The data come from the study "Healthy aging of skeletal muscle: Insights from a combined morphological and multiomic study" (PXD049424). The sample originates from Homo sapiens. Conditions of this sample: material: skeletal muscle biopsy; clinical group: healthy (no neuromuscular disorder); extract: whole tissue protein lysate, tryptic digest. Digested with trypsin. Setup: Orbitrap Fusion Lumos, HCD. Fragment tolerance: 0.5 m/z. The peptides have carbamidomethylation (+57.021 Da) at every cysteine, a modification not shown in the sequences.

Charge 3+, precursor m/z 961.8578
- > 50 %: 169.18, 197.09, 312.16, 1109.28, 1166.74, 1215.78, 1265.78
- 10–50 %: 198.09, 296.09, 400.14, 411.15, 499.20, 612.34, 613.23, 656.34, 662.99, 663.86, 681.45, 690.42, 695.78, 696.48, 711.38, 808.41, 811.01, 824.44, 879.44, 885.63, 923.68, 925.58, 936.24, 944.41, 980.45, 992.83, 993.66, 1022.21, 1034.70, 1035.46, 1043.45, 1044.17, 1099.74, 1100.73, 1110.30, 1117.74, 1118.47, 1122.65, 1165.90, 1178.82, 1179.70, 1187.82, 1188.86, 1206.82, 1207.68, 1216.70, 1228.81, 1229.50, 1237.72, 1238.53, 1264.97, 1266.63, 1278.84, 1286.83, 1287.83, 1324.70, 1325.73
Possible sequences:
- KGDVVIVLTGWRPGSGFTNTMR[Deamidated]VVPVP: 99%
Chemical formula: C131H211N35O36S
Theoretical neutral mass: 2882.5477 Da
Bonds covered: 14 of 26
Source protein: Pyruvate kinase PKM (PKM, P14618)
Protein positions: 505-531
Protein's organism: Homo sapiens
Residues whose order the peaks leave open: K1-V4, V7-L8, G10-R12, P13-F17, N19-T20, P25-V26
Identified fragments:
169.18: b2-NH3
197.09: y2-H2O
312.16: y3
400.14: b4
411.15: y4
499.20: b5
612.34: b6
662.99: b12 2+
696.48: b20 3+
711.38: b7 or b13 2+
824.44: b8
885.63: b17 2+
923.68: b26 3+
925.58: b9
936.24: b18 2+
980.45: y18 2+
1034.70: b20-H2O 2+
1043.45: b20 2+
1109.28: b21 2+
1178.82: b22-H2O 2+
1187.82: b22 2+
1286.83: b24 2+
1324.70: b12
1325.73: b12 isotope